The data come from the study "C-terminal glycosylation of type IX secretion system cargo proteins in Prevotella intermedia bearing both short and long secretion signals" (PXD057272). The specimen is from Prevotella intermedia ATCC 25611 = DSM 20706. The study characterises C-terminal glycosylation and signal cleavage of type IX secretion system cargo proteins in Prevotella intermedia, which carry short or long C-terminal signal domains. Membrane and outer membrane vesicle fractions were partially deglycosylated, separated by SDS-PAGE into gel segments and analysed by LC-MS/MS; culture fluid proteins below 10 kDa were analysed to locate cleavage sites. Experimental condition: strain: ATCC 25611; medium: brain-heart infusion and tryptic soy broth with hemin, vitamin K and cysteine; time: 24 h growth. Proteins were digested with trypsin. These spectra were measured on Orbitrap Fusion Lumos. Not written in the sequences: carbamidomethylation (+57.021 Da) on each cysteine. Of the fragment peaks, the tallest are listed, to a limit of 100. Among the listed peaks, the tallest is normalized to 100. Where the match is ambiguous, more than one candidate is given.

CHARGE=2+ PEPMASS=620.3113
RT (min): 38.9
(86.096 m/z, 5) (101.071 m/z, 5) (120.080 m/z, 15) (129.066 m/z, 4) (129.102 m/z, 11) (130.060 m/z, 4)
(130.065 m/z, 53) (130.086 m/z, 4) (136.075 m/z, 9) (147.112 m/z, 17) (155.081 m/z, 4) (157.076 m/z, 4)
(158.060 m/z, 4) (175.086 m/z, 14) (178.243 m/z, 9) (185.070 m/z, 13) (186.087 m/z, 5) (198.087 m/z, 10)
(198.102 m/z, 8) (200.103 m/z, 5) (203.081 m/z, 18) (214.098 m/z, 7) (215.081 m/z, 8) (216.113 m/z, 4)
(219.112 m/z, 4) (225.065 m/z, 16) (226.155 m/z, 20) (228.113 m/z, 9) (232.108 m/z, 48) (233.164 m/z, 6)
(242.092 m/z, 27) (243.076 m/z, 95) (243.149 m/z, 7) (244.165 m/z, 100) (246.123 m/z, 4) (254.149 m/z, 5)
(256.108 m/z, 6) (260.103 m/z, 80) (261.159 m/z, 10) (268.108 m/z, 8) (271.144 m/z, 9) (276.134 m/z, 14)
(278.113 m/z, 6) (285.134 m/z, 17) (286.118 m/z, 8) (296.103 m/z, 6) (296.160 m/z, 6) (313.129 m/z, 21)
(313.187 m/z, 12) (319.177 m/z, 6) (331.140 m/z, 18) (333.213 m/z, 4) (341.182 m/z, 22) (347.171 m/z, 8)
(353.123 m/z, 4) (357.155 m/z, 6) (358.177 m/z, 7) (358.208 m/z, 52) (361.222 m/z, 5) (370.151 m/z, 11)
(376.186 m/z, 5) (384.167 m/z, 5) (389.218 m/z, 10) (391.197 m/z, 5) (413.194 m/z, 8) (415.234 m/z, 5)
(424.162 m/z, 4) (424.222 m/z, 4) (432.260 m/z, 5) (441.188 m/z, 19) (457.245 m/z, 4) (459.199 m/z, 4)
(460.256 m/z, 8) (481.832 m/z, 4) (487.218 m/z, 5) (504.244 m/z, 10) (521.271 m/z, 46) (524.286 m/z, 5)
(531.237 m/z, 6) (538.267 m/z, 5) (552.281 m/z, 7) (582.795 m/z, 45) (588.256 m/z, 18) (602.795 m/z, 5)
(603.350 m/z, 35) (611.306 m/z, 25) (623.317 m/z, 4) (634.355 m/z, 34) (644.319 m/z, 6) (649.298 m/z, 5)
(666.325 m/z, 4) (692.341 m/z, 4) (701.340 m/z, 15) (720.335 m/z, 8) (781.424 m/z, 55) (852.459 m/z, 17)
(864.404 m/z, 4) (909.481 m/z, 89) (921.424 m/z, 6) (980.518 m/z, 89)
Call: MQAQLDKMFK (uncertain, 55%); else something unlisted (uncertain, 45%)
Measured neutral mass: 1238.608 Da
Annotation: immonium L/I = 86.096; immonium Q = 101.071; immonium F = 120.080; y_1-H2O = 129.102; y_1-NH3 = 130.086; y_1 = 147.112; a_2 = 232.108; b_2-H2O = 242.092; b_2-NH3 = 243.076; b_2 = 260.103; b_3-H2O = 313.129; int AQL = 313.187; b_3 = 331.140; b_4-H2O = 441.188; b_4 = 459.199; prec-H2O(2+) = 611.306; y_6 = 781.424; y_7 = 909.481; y_8 = 980.518